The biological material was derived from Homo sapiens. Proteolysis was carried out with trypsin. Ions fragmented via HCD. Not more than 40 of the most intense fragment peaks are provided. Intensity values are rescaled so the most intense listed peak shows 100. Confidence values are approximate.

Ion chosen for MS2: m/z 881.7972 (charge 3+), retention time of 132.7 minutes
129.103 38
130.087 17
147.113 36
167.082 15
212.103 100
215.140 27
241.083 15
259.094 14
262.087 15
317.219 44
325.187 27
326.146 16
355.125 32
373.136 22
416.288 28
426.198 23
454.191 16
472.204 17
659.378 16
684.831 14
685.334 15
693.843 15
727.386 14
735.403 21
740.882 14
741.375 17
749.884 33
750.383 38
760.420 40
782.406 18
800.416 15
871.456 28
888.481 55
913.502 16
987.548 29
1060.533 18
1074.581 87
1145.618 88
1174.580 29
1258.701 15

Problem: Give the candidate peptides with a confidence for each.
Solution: EENVKTVLM(+15.99)NPNIASVQTNEVGLK
Estimated probability: 99%

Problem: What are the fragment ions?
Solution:
* 129.103 = y1-H2O
* 130.087 = y1-NH3
* 147.113 = y1
* 212.103 = int. NP
* 241.083 = b2-H2O
* 259.094 = b2
* 262.087 = int. M(+15.99)N
* 317.219 = y3
* 325.187 = int. PNI
* 326.146 = int. NPN
* 355.125 = b3-H2O
* 373.136 = b3
* 416.288 = y4
* 454.191 = b4-H2O
* 472.204 = b4
* 659.378 = y6
* 684.831 = b12-NH3++
* 685.334 = b12-NH3++ isotope
* 735.403 = y14++
* 740.882 = b13-H2O++
* 741.375 = b13-NH3++
* 749.884 = b13++
* 750.383 = b13++ isotope
* 760.420 = y7
* 782.406 = b7-H2O
* 800.416 = b7
* 871.456 = y8-NH3
* 888.481 = y8
* 913.502 = b8
* 987.548 = y9
* 1060.533 = b9
* 1074.581 = y10
* 1145.618 = y11
* 1174.580 = b10
* 1258.701 = y12

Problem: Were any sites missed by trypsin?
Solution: 1, C-terminal to K5.